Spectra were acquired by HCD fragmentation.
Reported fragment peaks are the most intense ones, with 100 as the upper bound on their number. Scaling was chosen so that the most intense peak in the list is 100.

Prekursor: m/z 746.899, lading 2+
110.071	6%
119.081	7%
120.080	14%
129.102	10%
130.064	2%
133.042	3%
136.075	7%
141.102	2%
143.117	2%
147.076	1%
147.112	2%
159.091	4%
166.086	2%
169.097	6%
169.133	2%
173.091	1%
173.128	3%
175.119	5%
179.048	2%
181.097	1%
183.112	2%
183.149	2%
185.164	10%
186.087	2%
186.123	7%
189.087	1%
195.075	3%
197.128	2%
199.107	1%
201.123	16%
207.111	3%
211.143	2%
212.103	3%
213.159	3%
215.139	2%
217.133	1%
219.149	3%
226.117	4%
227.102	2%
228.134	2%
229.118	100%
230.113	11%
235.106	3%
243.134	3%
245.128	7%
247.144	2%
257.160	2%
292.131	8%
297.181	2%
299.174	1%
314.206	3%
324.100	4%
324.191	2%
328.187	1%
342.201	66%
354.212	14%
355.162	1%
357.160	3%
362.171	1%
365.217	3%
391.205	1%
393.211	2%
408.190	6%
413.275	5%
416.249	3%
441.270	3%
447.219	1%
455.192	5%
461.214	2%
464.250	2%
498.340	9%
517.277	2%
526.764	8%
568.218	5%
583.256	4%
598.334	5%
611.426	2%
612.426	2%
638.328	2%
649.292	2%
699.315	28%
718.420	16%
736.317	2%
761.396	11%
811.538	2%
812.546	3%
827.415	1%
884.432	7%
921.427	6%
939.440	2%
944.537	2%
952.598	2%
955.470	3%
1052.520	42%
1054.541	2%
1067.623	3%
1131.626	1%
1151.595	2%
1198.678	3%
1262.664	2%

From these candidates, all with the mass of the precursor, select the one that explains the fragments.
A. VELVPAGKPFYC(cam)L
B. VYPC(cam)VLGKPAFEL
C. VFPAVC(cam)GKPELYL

It's A: VELVPAGKPFYC(cam)L.

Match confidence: 0.99
Interpreted peaks: 120.080 is imm. F; 133.042 is imm. C(cam); 136.075 is imm. Y; 141.102 is int. PA-CO; 169.097 is int. PA; 169.133 is int. VP-CO; 185.164 is int. LV-CO; 186.123 is int. GK; 197.128 is int. VP; 201.123 is a2; 213.159 is int. LV; 215.139 is int. EL-CO; 217.133 is int. PF-CO; 226.117 is int. PAG; 229.118 is b2; 243.134 is int. EL; 245.128 is int. PF; 257.160 is int. AGK; 292.131 is y2; 314.206 is a3; 324.100 is int. YC(cam); 324.191 is b3-H2O; 342.201 is b3; 354.212 is int. PAGK; 408.190 is int. PFY; 413.275 is a4; 441.270 is b4; 455.192 is y3; 526.764 is y9++; 568.218 is int. PFYC(cam); 598.334 is int. PAGKPF; 699.315 is y5; 827.415 is y6; 884.432 is y7; 955.470 is y8; 1052.520 is y9; 1151.595 is y10